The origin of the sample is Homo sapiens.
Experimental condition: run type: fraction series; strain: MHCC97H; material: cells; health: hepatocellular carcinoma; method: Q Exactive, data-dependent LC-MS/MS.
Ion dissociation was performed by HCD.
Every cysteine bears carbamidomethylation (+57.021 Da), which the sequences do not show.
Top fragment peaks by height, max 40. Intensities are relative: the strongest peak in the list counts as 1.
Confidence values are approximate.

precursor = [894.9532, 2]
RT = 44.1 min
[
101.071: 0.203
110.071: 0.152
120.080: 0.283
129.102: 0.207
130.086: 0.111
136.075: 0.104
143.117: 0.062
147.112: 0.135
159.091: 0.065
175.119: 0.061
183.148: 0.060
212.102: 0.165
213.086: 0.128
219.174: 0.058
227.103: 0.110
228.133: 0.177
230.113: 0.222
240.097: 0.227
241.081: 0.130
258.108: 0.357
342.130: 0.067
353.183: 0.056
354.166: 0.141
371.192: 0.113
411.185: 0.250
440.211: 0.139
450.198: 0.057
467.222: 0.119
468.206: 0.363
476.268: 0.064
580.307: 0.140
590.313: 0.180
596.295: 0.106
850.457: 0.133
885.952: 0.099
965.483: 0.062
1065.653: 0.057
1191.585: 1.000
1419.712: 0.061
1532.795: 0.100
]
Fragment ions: {"147.11": "y1", "476.27": "y4", "590.31": "y5", "850.46": "y7", "965.48": "y8", "1191.59": "y10", "596.30": "y10++", "258.11": "b2", "371.19": "b3", "129.10": "y1-H2O", "130.09": "y1-NH3", "240.10": "b2-H2O", "241.08": "b2-NH3", "353.18": "b3-H2O", "354.17": "b3-NH3", "411.19": "b4-NH3", "467.22": "b5-H2O", "468.21": "b5-NH3", "580.31": "b6-H2O", "101.07": "a1", "230.11": "a2", "885.95": "parent-H2O++", "227.10": "internal-PE", "228.13": "internal-LN", "342.13": "internal-PED", "120.08": "imm F"}
Matches:
1. QELGGLPEDFLNSLEK, probability 0.99
Mods: none; Share of listed intensity explained: 80%; Backbone bonds with an ion: 8 of 15